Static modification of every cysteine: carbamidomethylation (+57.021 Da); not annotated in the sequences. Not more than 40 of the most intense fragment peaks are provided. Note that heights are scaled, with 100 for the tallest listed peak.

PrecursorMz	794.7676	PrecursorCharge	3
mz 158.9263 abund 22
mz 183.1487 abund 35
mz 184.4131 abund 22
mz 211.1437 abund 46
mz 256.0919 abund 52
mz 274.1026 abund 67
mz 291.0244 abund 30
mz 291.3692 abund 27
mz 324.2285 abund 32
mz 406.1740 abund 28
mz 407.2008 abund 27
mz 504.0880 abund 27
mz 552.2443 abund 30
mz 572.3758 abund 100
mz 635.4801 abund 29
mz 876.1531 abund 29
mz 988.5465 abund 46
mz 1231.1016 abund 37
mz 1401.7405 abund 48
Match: ASDAPIIVTIGAGDIGEMVPSIKK, probability 60%
Assigned peaks:
183.1487  internal PI-CO
211.1437  internal PI
256.0919  b3-H2O
274.1026  b3
324.2285  internal PII
572.3758  y5
988.5465  y9
1401.7405  y14

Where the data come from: Organism: Flavobacterium johnsoniae UW101. Recorded for this sample: strain: UW101; extract: SDS-PAGE gel bands, trypsin digest. The proteins were cleaved with trypsin. MS instrument: Orbitrap Fusion Lumos.